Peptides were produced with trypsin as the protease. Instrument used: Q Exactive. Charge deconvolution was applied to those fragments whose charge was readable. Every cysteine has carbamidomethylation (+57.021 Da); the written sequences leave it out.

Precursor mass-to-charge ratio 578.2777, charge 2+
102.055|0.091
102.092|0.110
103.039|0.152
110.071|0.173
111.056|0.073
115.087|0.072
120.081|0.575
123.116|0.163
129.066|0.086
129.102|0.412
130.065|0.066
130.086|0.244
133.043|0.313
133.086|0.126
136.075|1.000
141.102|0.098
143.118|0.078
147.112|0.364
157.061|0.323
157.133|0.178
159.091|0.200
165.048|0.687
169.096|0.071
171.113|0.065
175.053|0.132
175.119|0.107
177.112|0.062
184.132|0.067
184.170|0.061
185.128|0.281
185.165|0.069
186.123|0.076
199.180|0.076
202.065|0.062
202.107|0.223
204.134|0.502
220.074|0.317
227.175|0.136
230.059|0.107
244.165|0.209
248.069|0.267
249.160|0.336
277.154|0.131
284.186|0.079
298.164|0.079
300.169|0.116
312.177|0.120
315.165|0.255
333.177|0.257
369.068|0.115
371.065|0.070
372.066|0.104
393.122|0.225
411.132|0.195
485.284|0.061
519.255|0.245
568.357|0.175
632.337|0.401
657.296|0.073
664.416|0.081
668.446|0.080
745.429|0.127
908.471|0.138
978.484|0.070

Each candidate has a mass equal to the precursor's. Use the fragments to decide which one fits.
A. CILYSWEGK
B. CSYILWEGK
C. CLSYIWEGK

B fits best. Matched fragment ions of the b and y series: 4 for A, 8 for B and 5 for C.

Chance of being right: 0.99
Assignments: 147.112 = y1, 204.134 = y2, 333.177 = y3, 519.255 = y4, 632.337 = y5, 745.429 = y6, 248.069 = b2, 411.132 = b3, 129.102 = y1-H2O, 130.086 = y1-NH3, 186.123 = y2-H2O, 315.165 = y3-H2O, 978.484 = y8-NH3, 230.059 = b2-H2O, 393.122 = b3-H2O, 133.043 = a1, 220.074 = a2, 199.180 = IL-CO internal, 227.175 = IL internal, 249.160 = YI-CO internal, 277.154 = YI internal, 300.169 = LW internal, 102.055 = imm. E, 136.075 = imm. Y, 159.091 = imm. W